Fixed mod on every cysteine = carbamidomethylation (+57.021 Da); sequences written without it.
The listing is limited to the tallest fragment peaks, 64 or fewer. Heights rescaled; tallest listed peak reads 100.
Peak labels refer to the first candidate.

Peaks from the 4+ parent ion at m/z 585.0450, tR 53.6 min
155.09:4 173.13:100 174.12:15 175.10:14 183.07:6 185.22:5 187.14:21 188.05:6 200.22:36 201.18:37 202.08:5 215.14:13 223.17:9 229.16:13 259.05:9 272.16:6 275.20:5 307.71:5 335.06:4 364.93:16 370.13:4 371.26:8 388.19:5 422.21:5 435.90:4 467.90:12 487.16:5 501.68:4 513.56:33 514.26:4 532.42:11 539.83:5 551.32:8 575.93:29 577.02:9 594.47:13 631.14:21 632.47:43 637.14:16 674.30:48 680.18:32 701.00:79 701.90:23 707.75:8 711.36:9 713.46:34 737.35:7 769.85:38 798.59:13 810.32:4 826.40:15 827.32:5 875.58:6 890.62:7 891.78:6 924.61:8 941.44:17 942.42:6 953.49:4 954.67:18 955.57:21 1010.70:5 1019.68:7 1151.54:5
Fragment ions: 371.26 is y3, 307.71 is y5++, 364.93 is y6++, 532.42 is y9++, 575.93 is y10++, 632.47 is y11++, 701.00 is y12++, 467.90 is y12+++, 769.85 is y13++, 513.56 is y13+++, 890.62 is y15++, 637.14 is y16+++, 1019.68 is y17++, 680.18 is y17+++, 713.46 is y18+++, 201.18 is b2, 215.14 is b4++, 594.47 is b10++, 711.36 is y6-NH3, 183.07 is b2-H2O, 173.13 is a2, 272.16 is a3, 826.40 is y7-NH3 or y14++
Rank 1: SLVEEELHHLSGYDNSRPVR (0.99)
Molecular formula: C100H157N31O34 | Monoisotopic mass: 2336.1509 Da | Error: -0.0 ppm | Bond coverage: 12 of 19 | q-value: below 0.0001 | Measured neutral mass: 2336.151 Da | Residues the ladder does not order: S1-L2, E6-L7, G12-D14, S16-R17, P18-R20

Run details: Species: Mycolicibacterium smegmatis. Recorded for this sample: material: whole cells; medium: Middlebrook 7H9; time: mid-exponential phase (OD600 0.8); genotype: wild type. The sample was digested using trypsin. Note that the instrument was Orbitrap Fusion. Fragments were measured at unit resolution, so match them within 0.5 m/z.